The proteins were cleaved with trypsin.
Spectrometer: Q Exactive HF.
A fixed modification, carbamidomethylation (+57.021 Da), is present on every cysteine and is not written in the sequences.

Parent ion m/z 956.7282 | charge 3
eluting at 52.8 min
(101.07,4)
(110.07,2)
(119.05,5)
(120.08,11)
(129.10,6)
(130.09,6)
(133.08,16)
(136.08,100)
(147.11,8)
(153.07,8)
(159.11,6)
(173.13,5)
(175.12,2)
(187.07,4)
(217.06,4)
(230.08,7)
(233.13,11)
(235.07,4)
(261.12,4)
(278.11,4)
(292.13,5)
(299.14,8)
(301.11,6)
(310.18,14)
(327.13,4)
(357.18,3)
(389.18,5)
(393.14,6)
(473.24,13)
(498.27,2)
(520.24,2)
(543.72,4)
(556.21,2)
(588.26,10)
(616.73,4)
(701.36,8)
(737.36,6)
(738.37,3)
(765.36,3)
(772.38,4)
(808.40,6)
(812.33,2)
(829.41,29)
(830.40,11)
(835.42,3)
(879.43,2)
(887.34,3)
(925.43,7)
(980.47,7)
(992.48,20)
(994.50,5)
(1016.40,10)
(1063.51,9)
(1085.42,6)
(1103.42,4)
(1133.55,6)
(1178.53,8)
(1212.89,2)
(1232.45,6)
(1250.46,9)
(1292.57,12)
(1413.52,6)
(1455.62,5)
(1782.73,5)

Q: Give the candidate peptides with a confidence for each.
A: TPYTM[+15.9949]GYGESM[+15.9949]YYNDAYGALDYYK (confidence 99%)

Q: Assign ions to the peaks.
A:
129.10 → y1-H2O
130.09 → y1-NH3
136.08 → imm(Y)
147.11 → y1
187.07 → int GE
217.06 → int SM[+15.9949]-H2O
230.08 → int ND
233.13 → int PY-CO
235.07 → int SM[+15.9949]
261.12 → int PY
278.11 → int YN
292.13 → int AYG
299.14 → int YY-CO
301.11 → int NDA
310.18 → y2
327.13 → int YY
357.18 → int GALD
393.14 → int YND
473.24 → y3
588.26 → y4
701.36 → y5
772.38 → y6
812.33 → b7-H2O
829.41 → y7
992.48 → y8
1016.40 → b9
1063.51 → y9
1085.42 → b10-H2O
1103.42 → b10
1178.53 → y10
1232.45 → b11-H2O
1250.46 → b11
1292.57 → y11
1413.52 → b12
1455.62 → y12

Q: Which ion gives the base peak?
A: Identity of m/z 136.08: imm(Y) - the immonium ion of tyrosine.